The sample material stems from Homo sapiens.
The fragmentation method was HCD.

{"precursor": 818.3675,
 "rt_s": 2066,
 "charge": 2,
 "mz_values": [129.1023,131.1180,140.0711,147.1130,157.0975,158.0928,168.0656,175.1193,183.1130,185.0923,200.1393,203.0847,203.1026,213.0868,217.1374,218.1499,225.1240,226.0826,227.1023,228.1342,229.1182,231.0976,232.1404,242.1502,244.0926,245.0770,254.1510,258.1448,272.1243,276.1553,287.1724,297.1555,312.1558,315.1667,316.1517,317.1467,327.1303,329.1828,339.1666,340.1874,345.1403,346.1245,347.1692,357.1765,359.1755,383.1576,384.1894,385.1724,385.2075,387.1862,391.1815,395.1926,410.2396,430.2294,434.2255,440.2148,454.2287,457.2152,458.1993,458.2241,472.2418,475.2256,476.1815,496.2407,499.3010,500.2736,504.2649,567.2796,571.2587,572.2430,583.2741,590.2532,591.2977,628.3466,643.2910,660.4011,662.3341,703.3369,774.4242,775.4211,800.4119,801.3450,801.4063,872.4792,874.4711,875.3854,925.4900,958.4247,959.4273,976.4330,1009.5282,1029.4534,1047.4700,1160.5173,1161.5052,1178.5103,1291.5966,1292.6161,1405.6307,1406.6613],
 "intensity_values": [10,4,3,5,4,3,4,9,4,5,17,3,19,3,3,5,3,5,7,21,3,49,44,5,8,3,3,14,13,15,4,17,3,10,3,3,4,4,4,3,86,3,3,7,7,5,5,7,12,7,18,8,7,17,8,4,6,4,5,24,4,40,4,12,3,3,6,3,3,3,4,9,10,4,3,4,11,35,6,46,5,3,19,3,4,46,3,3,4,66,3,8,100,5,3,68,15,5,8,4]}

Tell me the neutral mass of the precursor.
With 1.00728 as the proton mass, (m/z − 1.00728) × 2 = 1634.720 Da.

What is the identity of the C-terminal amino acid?
R = arginine.

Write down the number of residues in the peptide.
15 residues long.

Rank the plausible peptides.
TENLMATGDLDQDGR
Assignment confidence: very high, 99%

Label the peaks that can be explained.
158.0928 y1-NH3 | 175.1193 y1 | 200.1393 internal NL-CO | 203.0847 internal MA | 203.1026 a2 | 213.0868 b2-H2O | 226.0826 internal EN-H2O | 228.1342 internal NL | 229.1182 internal DL | 231.0976 b2 | 232.1404 y2 | 244.0926 internal EN | 317.1467 a3 | 327.1303 b3-H2O | 339.1666 internal ENL-H2O | 345.1403 b3 | 347.1692 y3 | 357.1765 internal ENL | 359.1755 internal NLM | 387.1862 internal TGDL | 430.2294 a4 | 440.2148 b4-H2O | 457.2152 y4-H2O | 458.1993 y4-NH3 | 458.2241 b4 | 475.2256 y4 | 571.2587 b5-H2O | 572.2430 b5-NH3 | 590.2532 y5 | 703.3369 y6 | 801.3450 b8-NH3 | 875.3854 y8 | 958.4247 y9-H2O | 976.4330 y9 | 1029.4534 b10-NH3 | 1047.4700 y10 | 1161.5052 b11 | 1178.5103 y11 | 1291.5966 y12 | 1405.6307 y13

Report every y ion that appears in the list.
y1, y2, y3, y4, y5, y6, y8, y9, y10, y11, y12 and y13.

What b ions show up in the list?
b2, b3, b4 and b11.

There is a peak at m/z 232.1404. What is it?
The ion at m/z 232.1404 is y2, corresponding to the last 2 residues (GR), charge 1+.

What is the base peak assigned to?
Assignment for m/z 1047.4700: y10, i.e. the last 10 residues (ATGDLDQDGR), charge 1+.